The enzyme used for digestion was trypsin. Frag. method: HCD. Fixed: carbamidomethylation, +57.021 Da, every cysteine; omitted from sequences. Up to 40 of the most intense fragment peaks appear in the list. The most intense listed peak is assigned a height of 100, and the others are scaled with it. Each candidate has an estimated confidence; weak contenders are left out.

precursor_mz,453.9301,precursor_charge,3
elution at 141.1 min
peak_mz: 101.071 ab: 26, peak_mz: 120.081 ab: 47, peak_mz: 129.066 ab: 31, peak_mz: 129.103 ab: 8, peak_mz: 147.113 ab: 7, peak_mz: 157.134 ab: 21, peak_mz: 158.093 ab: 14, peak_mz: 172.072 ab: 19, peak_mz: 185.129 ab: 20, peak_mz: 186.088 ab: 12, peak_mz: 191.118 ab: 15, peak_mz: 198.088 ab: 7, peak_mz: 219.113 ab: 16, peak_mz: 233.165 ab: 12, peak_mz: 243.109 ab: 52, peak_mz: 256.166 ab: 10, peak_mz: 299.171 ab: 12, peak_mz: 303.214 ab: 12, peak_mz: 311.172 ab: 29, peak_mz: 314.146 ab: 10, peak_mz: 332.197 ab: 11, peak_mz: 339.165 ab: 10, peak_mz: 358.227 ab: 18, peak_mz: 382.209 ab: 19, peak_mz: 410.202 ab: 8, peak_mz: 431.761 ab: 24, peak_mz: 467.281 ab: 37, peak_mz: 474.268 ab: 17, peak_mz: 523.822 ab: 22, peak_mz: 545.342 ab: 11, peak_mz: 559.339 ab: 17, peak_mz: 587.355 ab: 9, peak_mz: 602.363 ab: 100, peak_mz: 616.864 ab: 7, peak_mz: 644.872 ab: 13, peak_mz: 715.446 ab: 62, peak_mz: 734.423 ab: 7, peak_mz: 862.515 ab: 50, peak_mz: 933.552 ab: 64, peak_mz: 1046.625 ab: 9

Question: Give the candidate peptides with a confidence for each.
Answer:
#1 AGNALAFLGLERK - 0.99

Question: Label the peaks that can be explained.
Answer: 101.071: a2, 120.081: Imm-F, 129.066: b2, 129.103: y1-H2O, 147.113: y1, 157.134: internal-AL-CO, 158.093: internal-NA-CO, 172.072: internal-GN, 185.129: internal-AL, 186.088: internal-NA, 191.118: internal-AF-CO, 219.113: internal-AF, 243.109: b3, 256.166: internal-ALA, 299.171: internal-NAL, 303.214: y2, 314.146: b4, 332.197: internal-LAF, 358.227: y6^2, 410.202: b5-NH3, 431.761: y7^2, 467.281: y8^2, 523.822: y9^2, 545.342: y4, 559.339: y10^2, 602.363: y5, 644.872: y12^2, 715.446: y6, 862.515: y7, 933.552: y8